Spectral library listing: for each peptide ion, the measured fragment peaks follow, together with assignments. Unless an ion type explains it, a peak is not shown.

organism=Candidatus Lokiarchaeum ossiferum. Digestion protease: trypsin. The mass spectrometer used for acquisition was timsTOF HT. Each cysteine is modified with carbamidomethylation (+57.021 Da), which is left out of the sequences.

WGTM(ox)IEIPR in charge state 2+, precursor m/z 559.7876
385.2461 11 y3
514.2935 53 y4
550.7756 24 p-H2O^2
551.2770 100 p-NH3^2
627.3757 37 y5
774.4126 32 y6
875.4636 17 y7
932.4857 82 y8
Conf.: 99%

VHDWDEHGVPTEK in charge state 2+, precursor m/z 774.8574
276.1596 15 y2
474.2551 100 y4
630.3392 19 y6
637.2813 19 b11^2
653.2742 23 b5
701.8132 14 b12^2
725.3245 46 y12^2
766.3591 32 p-NH3^2
782.3161 18 b6
976.4006 15 b8
1075.4617 93 b9
1312.5643 15 y11
Conf.: 99%

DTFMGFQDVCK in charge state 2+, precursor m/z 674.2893
290.1112 4 y2-NH3
307.1413 17 y2
343.1636 10 internal-QDV
346.1371 38 b3-H2O
364.1488 8 b3
490.2329 16 internal-FQDV
495.1898 7 b4
521.2357 9 y4
566.2526 9 y9^2
649.2981 13 y5
681.2708 4 b6-H2O
796.3644 19 y6
853.3887 100 y7
984.4282 48 y8
1131.5040 9 y9
Conf.: 99%